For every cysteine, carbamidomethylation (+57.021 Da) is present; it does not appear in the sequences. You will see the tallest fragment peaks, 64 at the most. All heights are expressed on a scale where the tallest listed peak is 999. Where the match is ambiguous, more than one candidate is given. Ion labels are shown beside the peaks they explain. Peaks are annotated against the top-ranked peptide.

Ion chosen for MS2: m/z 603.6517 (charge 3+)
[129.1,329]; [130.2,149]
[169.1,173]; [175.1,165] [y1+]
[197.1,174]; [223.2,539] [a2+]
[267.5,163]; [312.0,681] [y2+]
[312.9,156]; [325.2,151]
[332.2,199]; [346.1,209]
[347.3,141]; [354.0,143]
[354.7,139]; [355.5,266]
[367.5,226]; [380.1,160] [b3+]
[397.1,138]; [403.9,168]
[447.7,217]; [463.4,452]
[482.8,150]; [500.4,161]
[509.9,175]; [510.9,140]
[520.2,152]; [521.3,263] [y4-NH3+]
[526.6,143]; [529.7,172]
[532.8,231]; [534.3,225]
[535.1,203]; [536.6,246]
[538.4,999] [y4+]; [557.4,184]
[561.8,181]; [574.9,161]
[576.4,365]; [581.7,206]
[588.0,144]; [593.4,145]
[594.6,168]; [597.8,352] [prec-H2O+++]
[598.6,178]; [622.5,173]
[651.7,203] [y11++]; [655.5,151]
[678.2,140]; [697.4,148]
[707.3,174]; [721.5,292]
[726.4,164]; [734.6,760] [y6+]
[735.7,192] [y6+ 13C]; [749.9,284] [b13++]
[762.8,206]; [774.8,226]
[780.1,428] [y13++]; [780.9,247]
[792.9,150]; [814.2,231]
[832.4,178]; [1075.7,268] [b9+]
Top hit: SYEQRPVSKPVPEHR
Confidence: firm, 99%
Other possibilities: n/a
PTMs: none
Theoretical neutral mass: 1807.9329 Da
Matched intensity: 35%
Cleavages seen: 7 of 14
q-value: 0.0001
Protein: Uncharacterized protein (TK0001_5205, A0A1P8QK16)
Position in protein: 20-34
Residues the ladder does not order: S1-Y2, R5-K9, P10-V11, P12-E13

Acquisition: Taxonomy: Methylorubrum extorquens PA1. The sample: strain: PA1; material: bacterial cells. The peptides come from proteins digested with trypsin. Note that the data were acquired on Orbitrap Fusion with HCD fragmentation. Low-resolution MS/MS; allow 0.5 m/z on fragment masses.